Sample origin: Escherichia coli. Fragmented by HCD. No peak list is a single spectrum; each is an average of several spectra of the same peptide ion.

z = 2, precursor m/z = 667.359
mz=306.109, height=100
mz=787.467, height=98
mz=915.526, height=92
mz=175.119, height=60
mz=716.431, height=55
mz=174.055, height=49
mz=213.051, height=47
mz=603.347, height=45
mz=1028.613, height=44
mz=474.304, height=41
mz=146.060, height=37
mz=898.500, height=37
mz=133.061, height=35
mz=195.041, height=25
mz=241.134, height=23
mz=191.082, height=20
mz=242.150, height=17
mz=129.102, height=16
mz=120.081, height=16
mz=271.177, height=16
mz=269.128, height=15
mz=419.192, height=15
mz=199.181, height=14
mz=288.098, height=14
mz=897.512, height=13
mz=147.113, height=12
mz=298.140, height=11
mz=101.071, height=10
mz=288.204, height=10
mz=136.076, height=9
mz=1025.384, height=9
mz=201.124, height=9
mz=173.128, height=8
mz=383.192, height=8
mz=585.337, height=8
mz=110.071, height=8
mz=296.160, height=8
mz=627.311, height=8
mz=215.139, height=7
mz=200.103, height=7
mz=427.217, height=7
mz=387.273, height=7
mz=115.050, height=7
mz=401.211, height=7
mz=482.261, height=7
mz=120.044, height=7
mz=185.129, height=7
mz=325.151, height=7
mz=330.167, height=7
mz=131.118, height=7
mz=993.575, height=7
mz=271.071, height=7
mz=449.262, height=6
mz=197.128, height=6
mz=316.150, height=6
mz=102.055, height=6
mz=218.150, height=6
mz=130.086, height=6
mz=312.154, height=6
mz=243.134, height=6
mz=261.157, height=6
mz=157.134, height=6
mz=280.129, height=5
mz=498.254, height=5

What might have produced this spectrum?
DW[+3.9949]LQAIESVIR
Est. probability: 0.99

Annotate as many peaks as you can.
immonium Q at 101.071 | immonium E at 102.055 | AI-CO internal at 157.134 | y1 at 175.119 | AI internal at 185.129 | QA internal at 200.103 | IE-CO internal at 215.139 | LQ internal at 242.150 | IE internal at 243.134 | y2-NH3 at 271.177 | b2-H2O at 288.098 | y2 at 288.204 | ESV-H2O internal at 298.140 | b2 at 306.109 | IES-H2O internal at 312.154 | ESV internal at 316.150 | IES internal at 330.167 | y3 at 387.273 | b3 at 419.192 | y8-H2O(2+) at 449.262 | y4 at 474.304 | y5-H2O at 585.337 | y5 at 603.347 | y6 at 716.431 | y7 at 787.467 | y8-H2O at 897.512 | y8-NH3 at 898.500 | y8 at 915.526 | y9 at 1028.613

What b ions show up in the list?
b2 and b3.

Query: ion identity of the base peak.
m/z 306.109 is due to b2, that is, the first 2 residues (DW), charge 1+.